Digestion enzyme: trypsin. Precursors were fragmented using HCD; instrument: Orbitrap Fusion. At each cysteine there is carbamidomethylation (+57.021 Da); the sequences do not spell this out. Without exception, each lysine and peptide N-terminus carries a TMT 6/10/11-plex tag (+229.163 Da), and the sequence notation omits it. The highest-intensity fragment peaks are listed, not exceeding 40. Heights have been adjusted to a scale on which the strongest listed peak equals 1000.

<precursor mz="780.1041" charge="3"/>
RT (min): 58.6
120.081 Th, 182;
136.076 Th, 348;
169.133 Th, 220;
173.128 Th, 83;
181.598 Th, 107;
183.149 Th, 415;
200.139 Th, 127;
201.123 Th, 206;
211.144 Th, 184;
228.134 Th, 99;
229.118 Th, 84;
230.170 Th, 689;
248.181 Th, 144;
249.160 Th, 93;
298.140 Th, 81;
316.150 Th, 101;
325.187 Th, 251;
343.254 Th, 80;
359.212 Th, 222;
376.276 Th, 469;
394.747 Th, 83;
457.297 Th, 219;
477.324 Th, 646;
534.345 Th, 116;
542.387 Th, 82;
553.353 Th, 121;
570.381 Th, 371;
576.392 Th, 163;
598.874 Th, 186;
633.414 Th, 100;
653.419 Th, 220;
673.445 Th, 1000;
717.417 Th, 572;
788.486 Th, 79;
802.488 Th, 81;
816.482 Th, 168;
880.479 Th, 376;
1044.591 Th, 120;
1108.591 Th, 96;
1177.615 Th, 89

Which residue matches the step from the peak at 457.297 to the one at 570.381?
That is a gap of 113.084, so it matches leucine or isoleucine (L/I) (residue mass 113.084).

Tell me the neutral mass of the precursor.
Multiplying (m/z − 1.00728) by 3 gives a neutral mass of 2337.290 Da.

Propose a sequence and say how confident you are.
LNLM[+15.9949]YIDSIDLEPVTK
Confidence: very high

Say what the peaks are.
376.276 is y1; 477.324 is y2; 576.392 is y3; 673.445 is y4; 802.488 is y5; 343.254 is b1; 457.297 is b2; 570.381 is b3; 717.417 is b4; 880.479 is b5; 1108.591 is b7; 553.353 is b3-NH3; 653.419 is b4-CH4SO; 816.482 is b5-CH4SO; 1044.591 is b7-CH4SO; 1177.615 is b8-H2O; 542.387 is a3; 173.128 is int SI-CO; 200.139 is int NL-CO; 201.123 is int SI; 228.134 is int NL; 229.118 is int ID; 298.140 is int IDS-H2O; 316.150 is int IDS; 136.076 is Imm-Y; 230.170 is tag ion

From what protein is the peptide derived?
CTP synthase 2 (Ctps2, Q5U2N0), residues 332 to 347.